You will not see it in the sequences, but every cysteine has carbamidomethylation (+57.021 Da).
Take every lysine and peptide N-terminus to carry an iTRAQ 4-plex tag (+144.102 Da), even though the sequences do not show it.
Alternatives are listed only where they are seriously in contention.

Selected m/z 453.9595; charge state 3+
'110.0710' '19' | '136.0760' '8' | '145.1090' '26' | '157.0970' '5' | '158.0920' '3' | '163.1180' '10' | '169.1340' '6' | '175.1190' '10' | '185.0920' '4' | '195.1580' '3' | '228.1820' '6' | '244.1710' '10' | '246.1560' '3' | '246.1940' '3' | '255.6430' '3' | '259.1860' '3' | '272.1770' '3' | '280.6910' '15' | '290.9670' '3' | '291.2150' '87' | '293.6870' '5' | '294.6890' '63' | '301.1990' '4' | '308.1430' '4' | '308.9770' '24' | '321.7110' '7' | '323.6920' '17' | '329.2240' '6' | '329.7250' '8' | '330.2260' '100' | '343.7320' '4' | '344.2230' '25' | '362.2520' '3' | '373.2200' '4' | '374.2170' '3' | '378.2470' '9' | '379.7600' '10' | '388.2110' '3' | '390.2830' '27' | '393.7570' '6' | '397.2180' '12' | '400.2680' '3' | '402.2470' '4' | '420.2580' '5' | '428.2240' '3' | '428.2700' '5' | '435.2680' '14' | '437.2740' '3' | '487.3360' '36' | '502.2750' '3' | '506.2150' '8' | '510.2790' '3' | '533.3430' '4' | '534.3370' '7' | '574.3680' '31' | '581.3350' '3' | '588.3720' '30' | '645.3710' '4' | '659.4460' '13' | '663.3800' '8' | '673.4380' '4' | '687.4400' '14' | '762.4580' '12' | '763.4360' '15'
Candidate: KGNVVSPVK 99%
Mods: only the fixed ones
Elemental formula: C53[13C]9H110N15[15N]3O15
Precursor mass error: -3.3 ppm
Intensity explained: 51%
Backbone bonds with an ion: 6 of 8
Protein: Pro-cathepsin H (Ctsh, P49935)
Stretches of unproven order: K1-N3
Explained peaks:
y1 291.22
y2 390.28
y3 487.34
y3++ 244.17
y4 574.37
y5 673.44
b3 588.37
b3++ 294.69
b4 687.44
b4++ 344.22
b5++ 393.76
b6++ 437.27
y6-NH3++ 378.25
y7-NH3++ 435.27
b6-H2O++ 428.27
a4 659.45
internal-SP-CO 157.10
internal-SP 185.09
whole tag 145.11

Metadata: Taxonomy: Mus musculus. Conditions of this sample: material: sperm; itraq mix: Cmtm4 knockout and wild type. Cleavage enzyme: trypsin. MS/MS acquired on Q Exactive.